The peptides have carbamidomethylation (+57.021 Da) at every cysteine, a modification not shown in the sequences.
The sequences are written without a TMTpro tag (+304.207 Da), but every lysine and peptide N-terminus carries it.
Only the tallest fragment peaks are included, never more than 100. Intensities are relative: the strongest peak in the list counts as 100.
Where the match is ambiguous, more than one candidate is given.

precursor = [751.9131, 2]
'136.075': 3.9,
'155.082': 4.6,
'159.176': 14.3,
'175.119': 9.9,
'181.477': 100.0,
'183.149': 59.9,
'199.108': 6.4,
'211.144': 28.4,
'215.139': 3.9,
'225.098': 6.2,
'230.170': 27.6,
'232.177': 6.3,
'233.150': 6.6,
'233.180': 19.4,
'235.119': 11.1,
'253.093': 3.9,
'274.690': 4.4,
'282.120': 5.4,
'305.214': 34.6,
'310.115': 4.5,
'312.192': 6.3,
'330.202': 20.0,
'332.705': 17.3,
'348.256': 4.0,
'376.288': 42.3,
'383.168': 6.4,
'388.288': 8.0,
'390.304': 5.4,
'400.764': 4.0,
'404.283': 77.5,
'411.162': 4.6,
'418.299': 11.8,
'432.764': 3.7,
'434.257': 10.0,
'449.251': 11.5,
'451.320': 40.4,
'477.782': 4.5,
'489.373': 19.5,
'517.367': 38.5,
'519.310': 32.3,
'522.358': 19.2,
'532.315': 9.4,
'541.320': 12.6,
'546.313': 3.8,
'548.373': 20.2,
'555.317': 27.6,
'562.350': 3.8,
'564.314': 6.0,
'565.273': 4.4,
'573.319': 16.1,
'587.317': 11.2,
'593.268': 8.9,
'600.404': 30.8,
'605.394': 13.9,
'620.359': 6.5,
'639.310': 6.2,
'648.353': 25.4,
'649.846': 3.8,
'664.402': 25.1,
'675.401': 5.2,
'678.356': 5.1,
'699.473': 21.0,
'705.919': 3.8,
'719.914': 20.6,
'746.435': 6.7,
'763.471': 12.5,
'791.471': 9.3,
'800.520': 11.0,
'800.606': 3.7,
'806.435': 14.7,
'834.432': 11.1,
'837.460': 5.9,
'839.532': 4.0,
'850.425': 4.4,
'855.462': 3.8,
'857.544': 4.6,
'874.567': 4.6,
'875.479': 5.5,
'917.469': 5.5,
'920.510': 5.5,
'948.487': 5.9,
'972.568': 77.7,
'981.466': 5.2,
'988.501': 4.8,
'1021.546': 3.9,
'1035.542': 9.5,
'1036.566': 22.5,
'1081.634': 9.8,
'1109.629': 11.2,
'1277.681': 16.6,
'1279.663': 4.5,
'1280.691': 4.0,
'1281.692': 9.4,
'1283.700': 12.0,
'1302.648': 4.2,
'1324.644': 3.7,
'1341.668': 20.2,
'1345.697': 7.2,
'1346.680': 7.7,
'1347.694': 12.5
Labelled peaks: 451.32 y1, 522.36 y2, 404.28 b1, 519.31 b2, 648.35 b3, 834.43 b4, 981.47 b5, 605.39 y3-CH4SO, 791.47 y4-CH4SO, 837.46 y4-H2O, 1035.54 y6-CH4SO, 917.47 b5-CH4SO, 988.50 b6-CH4SO, 376.29 a1, 620.36 a3, 806.44 a4, 719.91 prec-CH4SO^2, 305.21 intact tag
Candidate sequences: {"VDEWM[Oxidation]AK": "99%"}
Mods: oxidation on M5
Formula: C55[13C]14H109N11[15N]4O19S
Mass error: +1.4 ppm
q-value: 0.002
Residues the ladder does not order: none

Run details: Organisms in this study: Homo sapiens and Mus musculus. Recorded for this sample: run type: fraction series; material: hippocampus; tmt channels: wild type and Crbn knockout mice (4 each); fraction: 10. Proteins were subjected to digestion with trypsin. MS2 spectra: HCD, acquired on Orbitrap Eclipse.